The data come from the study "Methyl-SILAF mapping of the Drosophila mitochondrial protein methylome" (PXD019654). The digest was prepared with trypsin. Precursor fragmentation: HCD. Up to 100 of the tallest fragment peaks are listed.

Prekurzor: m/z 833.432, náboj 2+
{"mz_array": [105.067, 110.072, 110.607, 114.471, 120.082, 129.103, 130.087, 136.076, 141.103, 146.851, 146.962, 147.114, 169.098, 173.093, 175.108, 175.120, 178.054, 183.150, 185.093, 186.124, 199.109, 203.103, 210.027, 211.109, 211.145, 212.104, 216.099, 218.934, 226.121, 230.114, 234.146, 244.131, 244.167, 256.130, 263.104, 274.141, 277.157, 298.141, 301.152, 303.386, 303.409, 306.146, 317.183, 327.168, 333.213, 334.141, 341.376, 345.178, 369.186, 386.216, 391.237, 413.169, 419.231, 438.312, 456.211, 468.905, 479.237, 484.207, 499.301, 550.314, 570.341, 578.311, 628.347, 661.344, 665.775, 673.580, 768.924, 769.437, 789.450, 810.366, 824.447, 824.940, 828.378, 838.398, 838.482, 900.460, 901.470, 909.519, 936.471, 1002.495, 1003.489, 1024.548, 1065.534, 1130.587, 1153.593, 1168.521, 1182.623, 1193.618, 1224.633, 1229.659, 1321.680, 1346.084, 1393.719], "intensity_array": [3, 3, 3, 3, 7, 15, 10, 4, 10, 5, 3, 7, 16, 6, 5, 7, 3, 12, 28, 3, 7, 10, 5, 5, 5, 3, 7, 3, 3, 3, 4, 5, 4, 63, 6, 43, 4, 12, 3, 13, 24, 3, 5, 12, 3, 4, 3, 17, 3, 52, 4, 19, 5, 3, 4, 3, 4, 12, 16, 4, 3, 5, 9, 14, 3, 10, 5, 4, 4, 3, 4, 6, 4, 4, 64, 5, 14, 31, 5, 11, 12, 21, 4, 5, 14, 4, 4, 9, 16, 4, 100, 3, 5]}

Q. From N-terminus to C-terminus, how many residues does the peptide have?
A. The peptide is 16 residues long.

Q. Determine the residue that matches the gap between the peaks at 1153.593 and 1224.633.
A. A difference of 71.040 is observed; it matches alanine (A), residue mass 71.037.

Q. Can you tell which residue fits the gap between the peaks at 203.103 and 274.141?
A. The gap equals 71.038 and corresponds to alanine (A), which has a residue mass of 71.037.

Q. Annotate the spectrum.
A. {"1321.680": "y12", "838.482": "y7", "256.130": "b3-H2O", "386.216": "y3", "274.141": "b3", "909.519": "y8", "185.093": "b2-H2O", "1024.548": "y9", "413.169": "PAED internal", "345.178": "b4", "169.098": "AP internal", "499.301": "y4", "1224.633": "y11", "1153.593": "y10", "661.344": "y12(2+)", "484.207": "PAEDA internal", "183.150": "PI-CO internal", "327.168": "b4-H2O", "298.141": "PAE internal", "141.103": "AP-CO internal", "203.103": "b2", "628.347": "y5", "175.120": "y1", "173.093": "TA internal", "175.108": "a2", "317.183": "a4", "211.145": "PI internal", "244.131": "TAA internal", "828.378": "b9", "810.366": "b9-H2O", "212.104": "PN internal", "369.186": "y3-NH3", "226.121": "TAA-H2O internal"}

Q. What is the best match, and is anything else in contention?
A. TTAAPAEDAPIEIPNR
Reliability: firm, 99%

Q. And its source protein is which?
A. Small ribosomal subunit protein mS39 (Ptcd3, A1Z9A8), residues 27 to 42.

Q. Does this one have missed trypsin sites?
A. Count: 0.

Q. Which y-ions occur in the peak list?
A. y1, y3, y4, y5, y7, y8, y9, y10, y11 and y12.